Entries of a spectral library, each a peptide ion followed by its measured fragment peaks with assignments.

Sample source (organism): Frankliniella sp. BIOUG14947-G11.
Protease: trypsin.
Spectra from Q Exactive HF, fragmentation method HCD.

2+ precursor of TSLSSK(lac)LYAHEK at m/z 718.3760
110.071 (18.9) H immonium
112.702 (10.1)
116.790 (9.7)
134.486 (9.9)
136.076 (16.9) Y immonium
142.086 (33.4)
147.113 (21.1) y1
156.102 (27.4)
173.128 (14.8)
175.119 (10.0)
176.104 (11.9)
189.087 (27.6) b2
193.096 (10.6)
210.039 (9.7)
276.153 (10.2) y2
284.160 (36.3) b3-H2O
301.005 (40.2)
413.213 (20.1) y3
484.248 (23.5) y4
567.794 (12.3) y9++
596.726 (10.0)
605.555 (11.1)
616.333 (12.0)
624.333 (20.0) y10++
647.313 (41.7) y5
662.269 (11.8)
667.849 (13.4) y11++
752.416 (10.8)
760.396 (37.3) y6
771.428 (10.8) b7-H2O
872.966 (12.8)
960.509 (34.0) y7
992.910 (11.0)
1047.537 (45.6) y8
1134.576 (100.0) y9
1211.871 (11.4)
ID confidence: very likely

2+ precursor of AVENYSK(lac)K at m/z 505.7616
129.102 (4.7) y1-H2O
136.076 (10.4) Y immonium
140.143 (4.5)
143.118 (79.1) a2
143.124 (4.5)
147.113 (7.8) y1
149.045 (28.9)
156.102 (11.9)
167.055 (61.7)
167.063 (4.8)
168.055 (4.9)
169.052 (20.6)
171.113 (35.1) b2
213.600 (4.6)
221.084 (7.8)
239.095 (13.1)
281.050 (7.4)
283.049 (10.8)
299.061 (73.6)
301.009 (6.4)
301.058 (73.6)
344.976 (9.3)
346.973 (27.3)
347.230 (8.4) y2
359.028 (6.6)
360.028 (8.3)
361.025 (23.3)
400.985 (8.1)
415.036 (7.4)
416.038 (9.2)
417.034 (49.2)
418.994 (100.0)
434.260 (23.0) y3
435.045 (4.4)
489.054 (4.7)
597.324 (16.3) y4
711.366 (21.5) y5
822.400 (11.1) y6-H2O
823.383 (7.8) y6-NH3
840.410 (62.0) y6
ID confidence: very likely

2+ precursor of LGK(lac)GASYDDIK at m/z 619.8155
120.081 (14.3)
129.102 (17.8) y1-H2O
136.076 (13.5) Y immonium
143.118 (7.4) a2
147.113 (19.5) y1
156.102 (65.8)
171.112 (8.1) b2
173.129 (12.4)
175.119 (5.8)
188.139 (7.2)
212.496 (9.5)
245.950 (4.7)
255.149 (7.1)
258.144 (13.2) int GK(lac)
260.196 (23.5) y2
272.175 (10.6)
281.763 (4.9)
301.011 (10.0)
313.986 (5.4)
315.165 (7.9) int GK(lac)G
329.181 (6.1) int K(lac)GA
349.617 (4.7)
371.228 (41.0) b3
375.223 (8.5) y3
469.751 (12.7)
490.251 (5.5) y4
499.294 (4.9)
534.765 (23.5) y9++
609.215 (5.1)
610.813 (5.1) precursor-H2O++
653.310 (8.0) y5
690.988 (5.8)
740.345 (27.6) y6
792.394 (4.8)
811.384 (22.6) y7
850.391 (6.4) y8-H2O
868.403 (100.0) y8
938.492 (29.3)
1068.520 (11.8) y9
1125.533 (24.5) y10
ID confidence: very likely